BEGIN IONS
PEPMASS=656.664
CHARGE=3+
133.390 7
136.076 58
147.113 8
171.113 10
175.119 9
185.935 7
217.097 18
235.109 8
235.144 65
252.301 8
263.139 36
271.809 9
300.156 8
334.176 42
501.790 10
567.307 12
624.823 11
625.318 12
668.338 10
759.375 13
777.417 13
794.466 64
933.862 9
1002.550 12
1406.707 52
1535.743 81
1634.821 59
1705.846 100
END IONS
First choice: VYAVEASN[+0.9840]MAHHAQALVR
Est. probability: 0.98
Other contenders: none close
Chemical formula: C85H134N26O26S | Backbone bonds with an ion: 10 of 17 | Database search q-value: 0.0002 | Residues whose order the peaks leave open: V1-Y2, A10-H11, H12-V17
Annotation:
175.12,y1
794.47,y7
1002.55,y9
501.79,y9^2
567.31,y10^2
624.82,y11^2
668.34,y12^2
1406.71,y13
1535.74,y14
1634.82,y15
1705.85,y16
263.14,b2
334.18,b3
759.38,y14-18^2
235.14,a2
171.11,internal AV
235.11,internal YA
300.16,internal AVE
136.08,Imm-Y

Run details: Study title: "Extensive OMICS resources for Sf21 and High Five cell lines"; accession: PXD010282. Species in the dataset: Spodoptera frugiperda and Trichoplusia ni. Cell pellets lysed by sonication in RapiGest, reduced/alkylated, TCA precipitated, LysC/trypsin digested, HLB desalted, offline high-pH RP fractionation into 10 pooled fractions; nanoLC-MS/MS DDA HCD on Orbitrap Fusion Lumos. Sample conditions: strain: High Five; material: cells; extract: tryptic peptides, high pH reversed-phase prefractionated; method: MaxQuant Andromeda peak list, HCD FTMS. Cleaved with trypsin. Note that fragments of known charge are reported as if singly charged.